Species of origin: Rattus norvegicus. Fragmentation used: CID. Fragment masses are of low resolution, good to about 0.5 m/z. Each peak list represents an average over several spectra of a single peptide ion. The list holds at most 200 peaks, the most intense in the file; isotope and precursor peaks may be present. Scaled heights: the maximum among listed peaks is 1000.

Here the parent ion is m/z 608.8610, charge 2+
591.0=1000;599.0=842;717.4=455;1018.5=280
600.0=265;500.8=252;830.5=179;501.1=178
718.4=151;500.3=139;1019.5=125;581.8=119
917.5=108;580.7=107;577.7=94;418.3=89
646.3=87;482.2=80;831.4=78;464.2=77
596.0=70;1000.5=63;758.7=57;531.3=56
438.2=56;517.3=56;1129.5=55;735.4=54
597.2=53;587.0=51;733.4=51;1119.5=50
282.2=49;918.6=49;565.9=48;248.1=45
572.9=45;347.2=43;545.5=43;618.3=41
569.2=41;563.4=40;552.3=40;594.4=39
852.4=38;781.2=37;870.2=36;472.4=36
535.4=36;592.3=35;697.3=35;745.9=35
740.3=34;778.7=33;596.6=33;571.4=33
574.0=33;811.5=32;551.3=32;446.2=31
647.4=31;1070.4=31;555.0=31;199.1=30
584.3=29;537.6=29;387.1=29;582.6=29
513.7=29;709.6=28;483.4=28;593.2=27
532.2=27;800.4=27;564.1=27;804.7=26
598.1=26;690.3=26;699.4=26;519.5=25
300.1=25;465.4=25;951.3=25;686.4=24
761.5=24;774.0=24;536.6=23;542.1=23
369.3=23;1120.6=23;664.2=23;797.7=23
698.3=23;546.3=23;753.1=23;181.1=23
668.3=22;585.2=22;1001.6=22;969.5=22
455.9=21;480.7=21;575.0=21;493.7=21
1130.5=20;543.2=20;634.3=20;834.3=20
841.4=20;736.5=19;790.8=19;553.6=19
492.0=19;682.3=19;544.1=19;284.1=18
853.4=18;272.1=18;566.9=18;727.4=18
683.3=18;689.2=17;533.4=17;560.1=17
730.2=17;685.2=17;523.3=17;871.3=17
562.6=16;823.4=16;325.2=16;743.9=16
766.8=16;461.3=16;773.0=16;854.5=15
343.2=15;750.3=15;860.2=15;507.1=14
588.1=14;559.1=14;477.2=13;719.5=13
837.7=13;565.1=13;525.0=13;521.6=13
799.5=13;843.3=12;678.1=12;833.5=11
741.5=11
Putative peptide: PTTSLVSIAVTK, probability 0.99
Mods: none
Formula: C54H97N13O18
Theoretical neutral mass: 1215.7075 Da
Matched intensity: 30%
Bonds covered: 9 of 11
Taxon: Rattus norvegicus
Residues the ladder does not order: P1-T2, T11-K12
Annotated peaks: {"717.4": "y7", "1018.5": "y10", "500.8": "y10-H2O²⁺", "830.5": "y8", "718.4": "y7 iso1", "500.3": "b5", "1019.5": "y10 iso1", "917.5": "y9", "418.3": "y4", "482.2": "b5-H2O", "831.4": "y8 iso1", "531.3": "y5", "282.2": "b3-H2O", "918.6": "y9 iso1", "248.1": "y2", "347.2": "y3", "618.3": "y6", "852.4": "b9-H2O", "199.1": "b2", "387.1": "b4", "483.4": "b5-H2O iso1", "699.4": "y7-H2O", "300.1": "b3", "686.4": "b7", "181.1": "b2-H2O", "668.3": "b7-H2O", "969.5": "b10", "853.4": "b9-H2O iso1"}